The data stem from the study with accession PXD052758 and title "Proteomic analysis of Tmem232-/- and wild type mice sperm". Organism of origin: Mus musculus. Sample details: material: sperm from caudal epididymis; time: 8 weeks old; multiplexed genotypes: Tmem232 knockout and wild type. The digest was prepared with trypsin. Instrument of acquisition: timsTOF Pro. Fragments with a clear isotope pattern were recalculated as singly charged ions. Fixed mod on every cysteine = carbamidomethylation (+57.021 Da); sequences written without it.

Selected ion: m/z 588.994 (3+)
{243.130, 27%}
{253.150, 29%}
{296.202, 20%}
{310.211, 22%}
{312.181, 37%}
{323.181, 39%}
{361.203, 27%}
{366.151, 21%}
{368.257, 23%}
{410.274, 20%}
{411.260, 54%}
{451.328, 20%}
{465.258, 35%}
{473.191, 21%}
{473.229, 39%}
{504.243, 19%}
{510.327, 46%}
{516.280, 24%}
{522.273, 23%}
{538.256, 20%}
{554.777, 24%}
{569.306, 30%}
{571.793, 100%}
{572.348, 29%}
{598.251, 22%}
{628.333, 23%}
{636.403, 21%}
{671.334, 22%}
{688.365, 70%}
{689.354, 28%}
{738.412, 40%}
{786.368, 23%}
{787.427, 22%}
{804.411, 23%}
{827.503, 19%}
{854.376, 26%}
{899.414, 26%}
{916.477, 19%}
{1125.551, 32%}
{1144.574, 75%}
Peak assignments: 310.211 -> int(VLP), 411.260 -> b4, 473.229 -> y4, 510.327 -> b5, 571.793 -> y10 2+, 628.333 -> y11 2+, 671.334 -> y6-NH3, 688.365 -> y6, 787.427 -> y7, 916.477 -> y8, 1125.551 -> y10-NH3
ID: PITVVLPEEVSKDNPK
Confidence in the match: 0.90
Could also be: none found
Modified residues: none
Chemical formula: C79H133N19O26
Calculated monoisotopic mass: 1763.9669 Da
Explained intensity: 36%
Backbone bonds with an ion: 7 of 15
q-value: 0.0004
Protein match: Clusterin (Clu, Q06890)
Location: 413-428
Termini: one end was not made by the enzyme
Order not fixed by the main ion series: P1-V4, P7-E8, S11-K12, D13-K16